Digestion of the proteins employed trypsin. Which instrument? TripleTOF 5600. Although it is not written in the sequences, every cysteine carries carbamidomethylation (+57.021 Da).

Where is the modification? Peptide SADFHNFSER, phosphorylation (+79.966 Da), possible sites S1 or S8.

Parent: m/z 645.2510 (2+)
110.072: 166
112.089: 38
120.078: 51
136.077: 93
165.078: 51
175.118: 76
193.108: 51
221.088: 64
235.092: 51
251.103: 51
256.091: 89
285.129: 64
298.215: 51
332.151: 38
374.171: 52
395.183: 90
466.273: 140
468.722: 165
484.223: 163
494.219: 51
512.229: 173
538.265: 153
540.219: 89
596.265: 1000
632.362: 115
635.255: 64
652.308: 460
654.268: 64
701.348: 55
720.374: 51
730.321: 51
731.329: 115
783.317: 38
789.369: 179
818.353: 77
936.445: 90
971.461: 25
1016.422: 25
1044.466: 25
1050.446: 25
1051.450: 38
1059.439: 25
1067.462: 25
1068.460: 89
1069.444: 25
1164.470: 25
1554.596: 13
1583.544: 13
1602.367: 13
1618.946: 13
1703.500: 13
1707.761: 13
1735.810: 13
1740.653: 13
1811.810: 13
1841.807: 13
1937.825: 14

So it is S1: S[+79.9663]ADFHNFSER. For y7++ at 468.722, y5 at 652.308 and y6 at 789.369, S1 gives a match and placement on S8 gives none.

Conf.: confident, 99%
Fragment assignments:
- 596.265: p-H3PO4++
- 652.308: y5
- 789.369: y6
- 110.072: immonium H
- 468.722: y7++
- 538.265: y4
- 395.183: y6++
- 936.445: y7
- 256.091: b3-H3PO4
- 540.219: b5-H3PO4
- 175.118: y1
- 654.268: b6-H3PO4
- 374.171: y3-NH3
- 1051.450: y8